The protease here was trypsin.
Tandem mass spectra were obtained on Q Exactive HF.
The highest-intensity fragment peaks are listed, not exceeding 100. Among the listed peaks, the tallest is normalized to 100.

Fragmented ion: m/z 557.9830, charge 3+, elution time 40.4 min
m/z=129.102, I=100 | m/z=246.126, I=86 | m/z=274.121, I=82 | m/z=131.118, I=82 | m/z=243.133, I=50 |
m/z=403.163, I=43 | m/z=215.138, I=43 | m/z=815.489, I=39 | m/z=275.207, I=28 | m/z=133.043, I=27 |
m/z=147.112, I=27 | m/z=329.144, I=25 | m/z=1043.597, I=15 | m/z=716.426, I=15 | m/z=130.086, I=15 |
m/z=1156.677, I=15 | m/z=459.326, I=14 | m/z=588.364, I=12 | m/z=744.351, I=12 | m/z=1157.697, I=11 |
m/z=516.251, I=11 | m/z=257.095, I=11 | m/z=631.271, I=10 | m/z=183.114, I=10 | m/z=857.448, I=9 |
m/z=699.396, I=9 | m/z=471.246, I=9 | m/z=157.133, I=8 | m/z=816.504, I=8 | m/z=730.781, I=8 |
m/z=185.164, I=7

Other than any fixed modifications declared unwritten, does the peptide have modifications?
Yes. To be listed: carbamidomethylation on C2.

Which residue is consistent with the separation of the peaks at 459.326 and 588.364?
For a gap of 129.038, the match is glutamate (E), with residue mass 129.043.

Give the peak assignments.
147.112 -> y(1) +K, 275.207 -> y(2) +K, 459.326 -> y(4) +AI, 588.364 -> y(5) +E, 716.426 -> y(6) +Q, 815.489 -> y(7) +V, 1043.597 -> y(9) +DI, 1156.677 -> y(10) +L, 274.121 -> b(2) +IC[Carbamidomethyl], 516.251 -> b(4) +LE, 744.351 -> b(6) +LD, 857.448 -> b(7) +I, 129.102 -> y(1)-18, 130.086 -> y(1)-17, 699.396 -> y(6)-17, 246.126 -> a(2), 215.138 -> LE-28 internal, 243.133 -> LE internal, 329.144 -> QEA internal, 403.163 -> C[Carbamidomethyl]LE internal, 133.043 -> immonium C(cam)

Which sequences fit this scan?
IC[Carbamidomethyl]LELDIVQEAIKK
ID confidence: secure, 99%

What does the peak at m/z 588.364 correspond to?
The peak at m/z 588.364 belongs to y(5), i.e. the last 5 residues (EAIKK), charge 1+.

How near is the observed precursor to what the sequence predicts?
The expected m/z is 557.9832, making the error -0.3 ppm.

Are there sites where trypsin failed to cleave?
1; cleavage was missed after K13.